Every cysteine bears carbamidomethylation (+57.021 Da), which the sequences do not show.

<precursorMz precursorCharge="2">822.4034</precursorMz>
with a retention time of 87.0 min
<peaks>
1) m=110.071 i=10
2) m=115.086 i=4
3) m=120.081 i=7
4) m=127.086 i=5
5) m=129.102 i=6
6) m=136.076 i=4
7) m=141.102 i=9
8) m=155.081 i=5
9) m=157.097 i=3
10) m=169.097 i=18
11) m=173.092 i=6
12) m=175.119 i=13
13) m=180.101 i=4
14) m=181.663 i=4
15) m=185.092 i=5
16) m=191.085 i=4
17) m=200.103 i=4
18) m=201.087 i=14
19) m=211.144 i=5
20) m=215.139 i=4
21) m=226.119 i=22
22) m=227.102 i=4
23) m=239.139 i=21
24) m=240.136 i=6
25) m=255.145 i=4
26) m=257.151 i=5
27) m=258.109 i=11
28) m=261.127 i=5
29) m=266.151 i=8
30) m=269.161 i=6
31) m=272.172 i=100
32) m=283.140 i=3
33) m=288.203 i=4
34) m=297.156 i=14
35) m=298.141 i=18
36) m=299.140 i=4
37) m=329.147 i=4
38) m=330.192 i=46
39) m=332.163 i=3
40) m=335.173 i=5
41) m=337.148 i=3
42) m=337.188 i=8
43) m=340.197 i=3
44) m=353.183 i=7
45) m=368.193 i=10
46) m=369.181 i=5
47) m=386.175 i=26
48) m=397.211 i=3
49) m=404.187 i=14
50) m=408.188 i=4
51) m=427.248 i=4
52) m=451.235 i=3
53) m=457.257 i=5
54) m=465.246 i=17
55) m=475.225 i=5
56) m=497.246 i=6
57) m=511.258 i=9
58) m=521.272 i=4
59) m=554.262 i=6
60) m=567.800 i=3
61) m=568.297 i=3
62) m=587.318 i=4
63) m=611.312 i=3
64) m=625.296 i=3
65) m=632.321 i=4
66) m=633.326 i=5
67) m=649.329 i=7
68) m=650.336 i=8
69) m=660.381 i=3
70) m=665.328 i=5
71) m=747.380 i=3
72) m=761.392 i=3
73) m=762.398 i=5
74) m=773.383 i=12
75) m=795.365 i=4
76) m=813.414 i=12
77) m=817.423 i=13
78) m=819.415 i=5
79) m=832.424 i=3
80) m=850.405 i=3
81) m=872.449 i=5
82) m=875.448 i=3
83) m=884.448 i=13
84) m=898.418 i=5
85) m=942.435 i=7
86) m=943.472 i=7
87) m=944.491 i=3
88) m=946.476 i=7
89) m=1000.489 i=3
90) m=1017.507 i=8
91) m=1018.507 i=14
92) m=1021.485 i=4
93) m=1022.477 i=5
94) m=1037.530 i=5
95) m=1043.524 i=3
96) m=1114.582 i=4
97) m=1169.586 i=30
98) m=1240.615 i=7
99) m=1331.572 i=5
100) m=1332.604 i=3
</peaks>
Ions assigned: y1 at 175.119; b2-H2O at 239.139; y2-NH3 at 255.145; b2 at 257.151; y2 at 272.172; int APE at 298.141; int IM(ox)A at 332.163; int APEA at 369.181; b3-H2O at 386.175; int PEAV at 397.211; b3 at 404.187; b4 at 475.225; b5-H2O at 554.262; y5 at 587.318; y7 at 773.383; y8 at 872.449; y11 at 1169.586; y12 at 1240.615
Peptide call: (ac)-TIM(ox)APEAVGESLDPR [0.99]
Calculated mass: 1642.7872 Da
Mass error: +3.0 ppm
Explained intensity: 34%
Species: Mycobacterium tuberculosis
Stretches of unproven order: T1-I2, P5-A7, G9-E10, S11-D13
Probable co-eluting peptide: RLLEGEDAHLSSSQFSSGSQSSR, charge 3, m/z 822.39; its peaks: y8 at 795.365; b7 at 813.414; b8 at 884.448; y9 at 942.435

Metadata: The sample was obtained from Mycobacterium tuberculosis H37Rv. For digestion, trypsin was used. Data were collected on Orbitrap Eclipse.